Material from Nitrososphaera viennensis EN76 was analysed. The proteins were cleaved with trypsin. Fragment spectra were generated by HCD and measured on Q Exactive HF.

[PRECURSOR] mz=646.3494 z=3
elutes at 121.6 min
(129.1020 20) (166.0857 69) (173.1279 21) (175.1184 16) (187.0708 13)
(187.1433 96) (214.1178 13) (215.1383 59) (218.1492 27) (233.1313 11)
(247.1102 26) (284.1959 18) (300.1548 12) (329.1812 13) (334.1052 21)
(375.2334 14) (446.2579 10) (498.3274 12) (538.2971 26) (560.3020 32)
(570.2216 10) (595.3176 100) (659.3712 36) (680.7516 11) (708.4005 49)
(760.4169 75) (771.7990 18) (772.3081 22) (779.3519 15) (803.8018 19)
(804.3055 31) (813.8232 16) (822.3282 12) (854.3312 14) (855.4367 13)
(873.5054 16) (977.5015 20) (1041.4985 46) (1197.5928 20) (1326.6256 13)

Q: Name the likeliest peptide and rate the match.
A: TLLGLIEGVGEM(+15.99)LGYTVR (0.99)

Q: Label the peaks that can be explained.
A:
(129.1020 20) [?] (166.0857 69) [?] (173.1279 21) [?] (175.1184 16) [y1] (187.0708 13) [internal-EG]
(187.1433 96) [a2] (214.1178 13) [internal-GVG] (215.1383 59) [b2] (218.1492 27) [?] (233.1313 11) [?]
(247.1102 26) [?] (284.1959 18) [internal-LLG] (300.1548 12) [internal-IEG] (329.1812 13) [?] (334.1052 21) [internal-GEM(+15.99)]
(375.2334 14) [y3] (446.2579 10) [?] (498.3274 12) [b5] (538.2971 26) [y4] (560.3020 32) [?]
(570.2216 10) [?] (595.3176 100) [y5] (659.3712 36) [?] (680.7516 11) [?] (708.4005 49) [y6]
(760.4169 75) [?] (771.7990 18) [?] (772.3081 22) [?] (779.3519 15) [?] (803.8018 19) [?]
(804.3055 31) [?] (813.8232 16) [?] (822.3282 12) [?] (854.3312 14) [?] (855.4367 13) [y7]
(873.5054 16) [?] (977.5015 20) [y9-CH4SO] (1041.4985 46) [y9] (1197.5928 20) [y11] (1326.6256 13) [y12]